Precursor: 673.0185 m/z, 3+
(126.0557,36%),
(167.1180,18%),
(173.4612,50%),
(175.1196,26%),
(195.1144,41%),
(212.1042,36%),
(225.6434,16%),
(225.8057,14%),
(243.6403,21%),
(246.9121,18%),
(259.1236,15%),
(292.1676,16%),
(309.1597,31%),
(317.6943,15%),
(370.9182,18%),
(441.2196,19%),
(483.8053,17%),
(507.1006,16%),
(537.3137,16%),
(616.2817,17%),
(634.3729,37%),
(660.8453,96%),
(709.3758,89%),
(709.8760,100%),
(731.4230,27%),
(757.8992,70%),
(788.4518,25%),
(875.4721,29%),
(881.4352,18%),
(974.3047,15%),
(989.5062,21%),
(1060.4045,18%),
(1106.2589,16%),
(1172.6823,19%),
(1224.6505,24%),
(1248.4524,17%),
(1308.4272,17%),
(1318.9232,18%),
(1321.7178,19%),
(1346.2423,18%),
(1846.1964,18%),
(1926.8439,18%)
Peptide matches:
* GGPPPPPPPPHNSGPPPPPAR (99%)
PTMs: none; Mass error: +0.3 ppm; Intensity explained: 57%; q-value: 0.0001; Source protein: Actin nucleation-promoting factor WASL (WASL, O00401); Observed mass: 2016.034 Da; Residues whose order the peaks leave open: G1-P3, P9-H11, P17-A20
Annotation:
y14(2+) 13C 709.8760
y13(2+) 660.8453
y14(2+) 709.3758
y15(2+) 757.8992
int PP 195.1144
y6 634.3729
b3 212.1042
b4 309.1597
y9 875.4721
y7 731.4230
y1 175.1196
y8 788.4518
y10 989.5062
int PP-CO 167.1180
int PPP 292.1676
y5 537.3137

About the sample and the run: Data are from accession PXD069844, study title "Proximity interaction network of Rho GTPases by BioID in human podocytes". Sample species: Homo sapiens. Recorded for this sample: material: immortalized podocytes, streptavidin pulldown; treatment: BioID bait Cdc42; genotype: nucleotide-free mutant. Proteins were digested with trypsin. Spectrometer: Orbitrap Fusion.